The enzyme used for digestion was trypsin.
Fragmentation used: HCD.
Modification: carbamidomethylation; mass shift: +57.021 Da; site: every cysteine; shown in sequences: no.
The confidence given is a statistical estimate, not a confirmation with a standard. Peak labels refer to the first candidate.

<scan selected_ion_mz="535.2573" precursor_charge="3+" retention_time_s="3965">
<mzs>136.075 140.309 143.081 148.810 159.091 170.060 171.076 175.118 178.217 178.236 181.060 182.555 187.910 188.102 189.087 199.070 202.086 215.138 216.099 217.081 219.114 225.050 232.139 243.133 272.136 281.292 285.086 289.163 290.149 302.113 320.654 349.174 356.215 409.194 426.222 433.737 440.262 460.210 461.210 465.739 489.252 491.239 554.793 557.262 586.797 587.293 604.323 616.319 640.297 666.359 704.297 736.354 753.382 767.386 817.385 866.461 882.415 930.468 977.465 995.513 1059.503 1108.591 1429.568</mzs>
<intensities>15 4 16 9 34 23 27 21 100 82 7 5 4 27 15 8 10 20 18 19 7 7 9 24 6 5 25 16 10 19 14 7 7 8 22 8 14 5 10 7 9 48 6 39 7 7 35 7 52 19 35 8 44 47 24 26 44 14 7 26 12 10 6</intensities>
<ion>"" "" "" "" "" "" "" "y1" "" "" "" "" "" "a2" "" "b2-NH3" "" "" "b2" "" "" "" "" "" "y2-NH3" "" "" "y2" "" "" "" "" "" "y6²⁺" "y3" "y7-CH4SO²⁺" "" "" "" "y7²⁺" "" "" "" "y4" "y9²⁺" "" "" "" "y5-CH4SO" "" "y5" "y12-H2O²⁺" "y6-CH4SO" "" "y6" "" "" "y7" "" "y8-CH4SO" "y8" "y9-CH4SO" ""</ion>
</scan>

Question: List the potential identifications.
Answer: NTSELELLM[+15.9949]MHNR - 98%

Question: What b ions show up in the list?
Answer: b2.

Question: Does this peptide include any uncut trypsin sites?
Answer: No.

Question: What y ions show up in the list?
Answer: y1, y2, y3, y4, y5, y6, y7, y8 and y9.